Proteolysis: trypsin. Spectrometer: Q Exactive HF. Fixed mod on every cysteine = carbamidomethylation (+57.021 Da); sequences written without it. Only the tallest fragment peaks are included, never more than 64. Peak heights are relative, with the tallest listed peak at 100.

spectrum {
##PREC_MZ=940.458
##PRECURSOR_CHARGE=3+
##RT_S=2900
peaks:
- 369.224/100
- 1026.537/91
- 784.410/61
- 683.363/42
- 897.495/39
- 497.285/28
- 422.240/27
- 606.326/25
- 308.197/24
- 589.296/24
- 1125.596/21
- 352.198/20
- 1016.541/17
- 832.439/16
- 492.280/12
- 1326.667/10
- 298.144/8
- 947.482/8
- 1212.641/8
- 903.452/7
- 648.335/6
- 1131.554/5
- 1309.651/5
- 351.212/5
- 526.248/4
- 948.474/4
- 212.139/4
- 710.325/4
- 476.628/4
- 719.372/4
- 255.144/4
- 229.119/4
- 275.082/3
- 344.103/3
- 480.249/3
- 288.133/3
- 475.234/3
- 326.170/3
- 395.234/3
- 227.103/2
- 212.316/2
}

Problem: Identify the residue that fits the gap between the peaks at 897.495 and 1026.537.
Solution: A gap of 129.042 fits glutamate (E), residue mass 129.043.

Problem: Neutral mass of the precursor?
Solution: From (m/z − 1.00728) × 3 we get 2818.352 Da.

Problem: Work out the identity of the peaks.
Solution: 227.103 -> internal-PE, 229.119 -> internal-ID, 255.144 -> y2-NH3+, 275.082 -> internal-CN, 288.133 -> internal-TW, 308.197 -> internal-PPI, 351.212 -> y3-H2O+, 352.198 -> y3-NH3+, 369.224 -> y3+, 422.240 -> internal-PPIN, 480.249 -> y4-NH3+, 492.280 -> b5+, 497.285 -> y4+, 526.248 -> internal-PEAID, 589.296 -> b6-NH3+, 606.326 -> b6+, 648.335 -> internal-PPINPE, 683.363 -> y5+, 784.410 -> y6+, 897.495 -> y7+, 903.452 -> b9+, 1016.541 -> b10+, 1026.537 -> y8+, 1125.596 -> y9+, 1131.554 -> b11+, 1212.641 -> y10+, 1309.651 -> y11-NH3+, 1326.667 -> y11+

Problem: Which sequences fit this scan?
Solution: {"PSPPINPEAIDTTCNSVELTWQPPR": 0.99}

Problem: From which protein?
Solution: Titin (Ttn, A2ASS6), residues 18902 to 18926.

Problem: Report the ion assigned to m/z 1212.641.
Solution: m/z 1212.641 corresponds to y10+, i.e. the last 10 residues (SVELTWQPPR), charge 1+.

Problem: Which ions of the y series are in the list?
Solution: y3, y4, y5, y6, y7, y8, y9, y10 and y11.

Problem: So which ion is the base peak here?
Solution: The identity of the m/z 369.224 peak is y3+: the last 3 residues (PPR), charge 1+.